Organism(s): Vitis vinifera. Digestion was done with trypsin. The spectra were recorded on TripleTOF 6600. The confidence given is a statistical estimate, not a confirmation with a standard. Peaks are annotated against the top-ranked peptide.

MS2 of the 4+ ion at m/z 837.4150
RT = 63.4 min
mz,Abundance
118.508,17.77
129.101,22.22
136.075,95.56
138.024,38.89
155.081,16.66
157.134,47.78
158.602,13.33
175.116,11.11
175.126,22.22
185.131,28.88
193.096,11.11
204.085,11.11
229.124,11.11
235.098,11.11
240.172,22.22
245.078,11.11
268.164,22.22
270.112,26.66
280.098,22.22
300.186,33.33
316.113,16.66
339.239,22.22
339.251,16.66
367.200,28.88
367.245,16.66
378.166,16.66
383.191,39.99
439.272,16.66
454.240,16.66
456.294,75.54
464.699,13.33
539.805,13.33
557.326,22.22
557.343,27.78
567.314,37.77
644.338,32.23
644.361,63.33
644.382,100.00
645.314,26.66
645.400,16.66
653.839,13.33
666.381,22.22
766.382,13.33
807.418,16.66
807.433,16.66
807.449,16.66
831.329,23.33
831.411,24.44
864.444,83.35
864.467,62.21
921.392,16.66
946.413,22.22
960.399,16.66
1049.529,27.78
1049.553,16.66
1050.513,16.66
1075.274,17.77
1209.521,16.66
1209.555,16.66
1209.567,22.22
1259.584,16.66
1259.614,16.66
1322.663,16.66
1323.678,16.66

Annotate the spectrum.
- y1 +R, 175.12
- y4 +PAL, 456.29
- y5 +T, 557.34
- y6 +S, 644.38
- y7 +Y, 807.43
- y8 +G, 864.47
- y10 +GQ, 1049.53
- y11 +C(+57.02), 1209.57
- y12 +L, 1322.66
- y22++, 1259.61
- b2 +AI, 185.13
- b5 +DPG, 454.24
- b6 +L, 567.31
- b7 +V, 666.38
- b12, 1259.58
- y4-NH3, 439.27
- a2, 157.13
- internal-PGL, 268.16
- internal-DPG, 270.11
- internal-ADE, 316.11
- internal-VYD, 378.17
- internal-IDPG, 383.19
- immonium Y, 136.08
- y12 iso1, 1323.68

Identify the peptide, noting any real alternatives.
AIDPGLVYDADEIDYVKFLC(+57.02)GQGYSTPALR (0.99)